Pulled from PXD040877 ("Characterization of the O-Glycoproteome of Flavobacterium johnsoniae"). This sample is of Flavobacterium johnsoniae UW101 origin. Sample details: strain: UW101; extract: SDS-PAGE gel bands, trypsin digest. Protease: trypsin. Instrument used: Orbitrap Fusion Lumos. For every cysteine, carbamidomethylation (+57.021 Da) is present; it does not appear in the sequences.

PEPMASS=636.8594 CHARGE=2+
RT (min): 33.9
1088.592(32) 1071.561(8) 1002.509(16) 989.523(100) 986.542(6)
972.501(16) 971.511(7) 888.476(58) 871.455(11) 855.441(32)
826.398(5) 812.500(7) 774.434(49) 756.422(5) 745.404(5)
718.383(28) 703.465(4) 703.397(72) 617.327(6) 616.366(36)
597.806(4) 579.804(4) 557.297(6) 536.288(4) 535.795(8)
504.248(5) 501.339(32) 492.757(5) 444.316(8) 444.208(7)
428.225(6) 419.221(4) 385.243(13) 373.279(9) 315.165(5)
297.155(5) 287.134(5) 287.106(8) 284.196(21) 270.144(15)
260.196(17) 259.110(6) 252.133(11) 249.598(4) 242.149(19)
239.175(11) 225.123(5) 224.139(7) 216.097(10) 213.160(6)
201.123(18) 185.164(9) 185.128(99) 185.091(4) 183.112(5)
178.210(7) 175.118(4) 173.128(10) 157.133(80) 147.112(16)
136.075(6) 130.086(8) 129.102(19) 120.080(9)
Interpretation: ALVTNASN[+0.9840]GAILK
Reliability: high, 99%
Other contenders: none close
Modified residues: deamidation on N8 | Chemical formula: C55H97N15O19 | Theoretical neutral mass: 1271.7085 Da | Precursor error: -3.4 ppm | Explained intensity: 77% | Cleavages seen: 11 of 12 | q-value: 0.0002 | Source protein: Dihydroxy-acid dehydratase (ilvD, A5FEX8) | Protein positions: 547-559 | Protein's organism: Flavobacterium johnsoniae
What each peak is:
mz,ion
147.112,y1
260.196,y2
373.279,y3
444.316,y4
501.339,y5
616.366,y6
703.397,y7
774.434,y8
888.476,y9
989.523,y10
1088.592,y11
185.128,b2
284.196,b3
385.243,b4
129.102,y1-H2O
130.086,y1-NH3
756.422,y8-H2O
871.455,y9-NH3
971.511,y10-H2O
972.501,y10-NH3
1071.561,y11-NH3
535.795,y11-H2O++
536.288,y11-NH3++
157.133,a2
173.128,internal VT-CO
183.112,internal VT-H2O
185.164,internal LV-CO
201.123,internal VT
213.160,internal LV
216.097,internal TN
242.149,internal GAI
287.134,internal TNA
297.155,internal VTN-H2O
315.165,internal VTN